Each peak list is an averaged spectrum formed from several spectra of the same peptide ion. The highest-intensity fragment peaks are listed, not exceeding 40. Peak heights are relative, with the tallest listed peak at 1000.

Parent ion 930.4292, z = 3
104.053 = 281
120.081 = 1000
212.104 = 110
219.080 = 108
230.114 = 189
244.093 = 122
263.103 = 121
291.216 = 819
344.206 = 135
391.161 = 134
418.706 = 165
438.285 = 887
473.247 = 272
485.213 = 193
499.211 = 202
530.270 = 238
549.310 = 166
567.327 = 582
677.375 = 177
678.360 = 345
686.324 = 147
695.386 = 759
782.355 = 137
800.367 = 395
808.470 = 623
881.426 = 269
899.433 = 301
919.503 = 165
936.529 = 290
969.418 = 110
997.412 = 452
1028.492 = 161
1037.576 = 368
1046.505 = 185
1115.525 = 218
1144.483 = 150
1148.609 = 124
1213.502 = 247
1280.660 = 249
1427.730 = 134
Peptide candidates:
1. [iTRAQ4plex]-AGAEGS[Phospho]SNVFSMFDQTQIQEFK[iTRAQ4plex] - 55%
2. [iTRAQ4plex]-AGAEGSS[Phospho]NVFSMFDQTQIQEFK[iTRAQ4plex] - 45%
Too few site-determining ions to place the modification firmly.
From protein: Myosin regulatory light chain 11 (Myl11, P97457)
Fragment assignments for the first candidate:
104.053 = 281 (imm. M)
120.081 = 1000 (imm. F)
212.104 = 110 (int. QT-H2O)
219.080 = 108 (int. SM)
230.114 = 189 (int. QT)
244.093 = 122 (int. DQ)
263.103 = 121 (int. FD)
291.216 = 819 (y1)
344.206 = 135 (b3)
391.161 = 134 (int. FDQ)
418.706 = 165 (unassigned)
438.285 = 887 (y2)
473.247 = 272 (b4)
485.213 = 193 (unassigned)
499.211 = 202 (unassigned)
530.270 = 238 (b5)
549.310 = 166 (y3-H2O)
567.327 = 582 (y3)
677.375 = 177 (y4-H2O)
678.360 = 345 (y4-NH3)
686.324 = 147 (b7-H3PO4)
695.386 = 759 (y4)
782.355 = 137 (unassigned)
800.367 = 395 (b8-H3PO4)
808.470 = 623 (y5)
881.426 = 269 (unassigned)
899.433 = 301 (b9-H3PO4)
919.503 = 165 (y6-NH3)
936.529 = 290 (y6)
969.418 = 110 (a9)
997.412 = 452 (b9)
1028.492 = 161 (unassigned)
1037.576 = 368 (y7)
1046.505 = 185 (b10-H3PO4)
1115.525 = 218 (unassigned)
1144.483 = 150 (b10)
1148.609 = 124 (y8-NH3)
1213.502 = 247 (b11-H2O)
1280.660 = 249 (y9)
1427.730 = 134 (y10)

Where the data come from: Organism of origin: Mus musculus. Fragmentation method: HCD.